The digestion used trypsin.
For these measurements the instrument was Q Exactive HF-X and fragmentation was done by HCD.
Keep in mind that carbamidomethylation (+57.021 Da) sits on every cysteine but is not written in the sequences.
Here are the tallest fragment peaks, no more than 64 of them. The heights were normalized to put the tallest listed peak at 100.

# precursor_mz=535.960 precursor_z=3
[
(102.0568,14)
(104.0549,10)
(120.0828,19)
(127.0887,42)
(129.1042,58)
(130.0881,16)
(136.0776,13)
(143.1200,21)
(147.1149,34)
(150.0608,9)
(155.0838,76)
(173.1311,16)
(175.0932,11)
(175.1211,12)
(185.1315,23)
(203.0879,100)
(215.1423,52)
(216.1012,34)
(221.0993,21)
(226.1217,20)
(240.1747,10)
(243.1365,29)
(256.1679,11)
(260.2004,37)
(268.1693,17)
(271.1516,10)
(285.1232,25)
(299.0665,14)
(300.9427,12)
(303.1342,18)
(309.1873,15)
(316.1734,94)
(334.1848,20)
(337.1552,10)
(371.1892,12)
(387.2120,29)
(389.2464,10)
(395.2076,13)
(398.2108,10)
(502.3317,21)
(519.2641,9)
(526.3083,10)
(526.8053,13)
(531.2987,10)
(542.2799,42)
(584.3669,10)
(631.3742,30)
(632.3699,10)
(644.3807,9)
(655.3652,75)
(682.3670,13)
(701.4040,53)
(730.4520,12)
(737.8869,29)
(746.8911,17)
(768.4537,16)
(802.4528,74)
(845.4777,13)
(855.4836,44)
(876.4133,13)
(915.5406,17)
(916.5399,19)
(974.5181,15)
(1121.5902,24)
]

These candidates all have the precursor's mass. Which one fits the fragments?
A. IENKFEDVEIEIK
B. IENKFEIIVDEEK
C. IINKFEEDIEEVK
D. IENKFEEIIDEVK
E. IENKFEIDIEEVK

A.

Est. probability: 0.99
Matched peaks: [(147.1149, "y1"), (260.2004, "y2"), (389.2464, "y3"), (502.3317, "y4"), (631.3742, "y5"), (730.4520, "y6"), (845.4777, "y7"), (974.5181, "y8"), (1121.5902, "y9"), (682.3670, "y11++"), (746.8911, "y12++"), (243.1365, "b2"), (876.4133, "b7"), (129.1042, "y1-H2O"), (130.0881, "y1-NH3"), (737.8869, "y12-H2O++"), (215.1423, "a2"), (519.2641, "int ENKF"), (102.0568, "imm(E)"), (120.0828, "imm(F)")]
Likely also present: GPLTGLENIR (2+, m/z 535.31): b2 155.0838, y1 175.1211, b3 268.1693, y4 531.2987, y5 644.3807, y6 701.4040, y7 802.4528, y8 915.5406